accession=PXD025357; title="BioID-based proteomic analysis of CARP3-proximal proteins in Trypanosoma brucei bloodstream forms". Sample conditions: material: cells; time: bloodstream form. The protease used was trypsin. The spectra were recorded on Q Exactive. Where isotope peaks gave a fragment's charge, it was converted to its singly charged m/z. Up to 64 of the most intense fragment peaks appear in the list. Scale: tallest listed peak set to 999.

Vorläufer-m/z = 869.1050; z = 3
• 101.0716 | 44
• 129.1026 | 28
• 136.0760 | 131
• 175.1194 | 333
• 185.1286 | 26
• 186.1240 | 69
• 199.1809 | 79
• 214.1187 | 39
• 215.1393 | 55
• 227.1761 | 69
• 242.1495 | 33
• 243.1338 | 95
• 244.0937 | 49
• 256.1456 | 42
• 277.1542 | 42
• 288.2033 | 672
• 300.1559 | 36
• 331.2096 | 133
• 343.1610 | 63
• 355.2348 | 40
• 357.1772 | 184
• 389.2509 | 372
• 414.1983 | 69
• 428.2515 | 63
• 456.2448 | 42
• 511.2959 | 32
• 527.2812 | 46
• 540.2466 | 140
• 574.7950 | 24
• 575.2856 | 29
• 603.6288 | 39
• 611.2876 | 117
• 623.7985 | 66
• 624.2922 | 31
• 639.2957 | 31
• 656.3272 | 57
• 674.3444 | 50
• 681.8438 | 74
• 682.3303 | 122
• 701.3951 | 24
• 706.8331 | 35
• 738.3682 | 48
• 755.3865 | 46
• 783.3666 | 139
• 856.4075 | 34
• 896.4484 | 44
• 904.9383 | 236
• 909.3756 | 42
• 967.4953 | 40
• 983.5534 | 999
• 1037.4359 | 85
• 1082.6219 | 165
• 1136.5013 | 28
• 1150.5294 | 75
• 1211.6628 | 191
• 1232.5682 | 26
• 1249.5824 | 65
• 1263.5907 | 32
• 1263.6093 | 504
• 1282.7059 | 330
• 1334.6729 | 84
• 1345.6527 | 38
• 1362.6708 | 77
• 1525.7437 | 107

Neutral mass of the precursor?
Evaluating 3 × (m/z − 1.00728) gives 2604.293 Da.

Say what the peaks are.
175.1194	y(1)
288.2033	y(2)
389.2509	y(3)
540.2466	y(4)
611.2876	y(5)
783.3666	y(7)
896.4484	y(8)
967.4953	y(9)
227.1761	b(2)
355.2348	b(3)
574.7950	b(10)^2
1263.6093	b(11)
1362.6708	b(12)
681.8438	b(12)^2
1525.7437	b(13)
186.1240	y(3)-18^2
623.7985	b(11)-17^2
1345.6527	b(12)-17
199.1809	a(2)
185.1286	internal IA
215.1393	internal LT
242.1495	internal LQ
244.0937	internal QD
277.1542	internal YI
343.1610	internal QDV
101.0716	imm. Q
136.0760	imm. Y

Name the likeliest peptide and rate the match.
ILQSAQHNQQDVYIALTAAC[+47.9847]TLR - 90%